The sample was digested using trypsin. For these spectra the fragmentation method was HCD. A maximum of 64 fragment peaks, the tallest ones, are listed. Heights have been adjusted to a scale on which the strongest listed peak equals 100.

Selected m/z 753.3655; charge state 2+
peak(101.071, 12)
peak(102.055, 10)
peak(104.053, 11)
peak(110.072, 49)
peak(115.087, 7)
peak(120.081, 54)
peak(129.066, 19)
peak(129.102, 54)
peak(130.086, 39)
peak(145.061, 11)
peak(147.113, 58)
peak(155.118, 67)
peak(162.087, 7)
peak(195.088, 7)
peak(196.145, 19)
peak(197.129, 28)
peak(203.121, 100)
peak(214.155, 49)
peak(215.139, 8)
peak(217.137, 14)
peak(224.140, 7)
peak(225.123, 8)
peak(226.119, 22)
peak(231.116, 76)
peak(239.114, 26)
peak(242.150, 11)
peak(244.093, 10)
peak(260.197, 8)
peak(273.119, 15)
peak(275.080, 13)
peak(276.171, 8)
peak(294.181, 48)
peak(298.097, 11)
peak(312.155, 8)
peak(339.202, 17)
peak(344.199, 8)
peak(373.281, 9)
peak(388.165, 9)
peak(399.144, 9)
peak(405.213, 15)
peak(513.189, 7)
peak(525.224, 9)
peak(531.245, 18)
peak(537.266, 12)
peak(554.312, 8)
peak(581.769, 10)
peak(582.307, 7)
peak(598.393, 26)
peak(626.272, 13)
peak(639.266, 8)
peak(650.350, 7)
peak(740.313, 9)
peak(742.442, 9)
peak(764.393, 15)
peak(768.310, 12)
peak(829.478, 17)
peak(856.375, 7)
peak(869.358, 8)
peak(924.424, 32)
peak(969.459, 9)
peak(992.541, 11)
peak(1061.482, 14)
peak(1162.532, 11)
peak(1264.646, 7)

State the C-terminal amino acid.
K, that is, lysine.

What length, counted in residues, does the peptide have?
Number of residues: 12.

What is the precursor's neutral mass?
Result 1504.716 Da; calc: (m/z − 1.00728) × 2.

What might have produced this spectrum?
VMITHC(cam)NLNEFK [very strong, 99%]

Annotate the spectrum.
imm. E 102.055
imm. M 104.053
imm. H 110.072
imm. F 120.081
y1-H2O 129.102
y1-NH3 130.086
y1 147.113
int(IT-H2O) 197.129
a2 203.121
int(IT) 215.139
b2 231.116
int(TH) 239.114
int(NE) 244.093
int(C(cam)N) 275.080
y2-H2O 276.171
y2 294.181
int(HC(cam)) 298.097
b3 344.199
int(C(cam)NL) 388.165
int(THC(cam)) 399.144
y3-H2O 405.213
int(THC(cam)N) 513.189
int(HC(cam)NL) 525.224
y8^2 531.245
y4 537.266
a5 554.312
y9^2 581.769
b5 582.307
y5 650.350
y6 764.393
b7 856.375
y7 924.424
b8 969.459
y8 1061.482
y9 1162.532

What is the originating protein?
N-acetylgalactosaminyltransferase 7 (Galnt7, Q80VA0), residues 595 to 606.

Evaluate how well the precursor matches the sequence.
We calculate m/z 753.3656, so the error is -0.1 ppm.

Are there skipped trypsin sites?
Zero.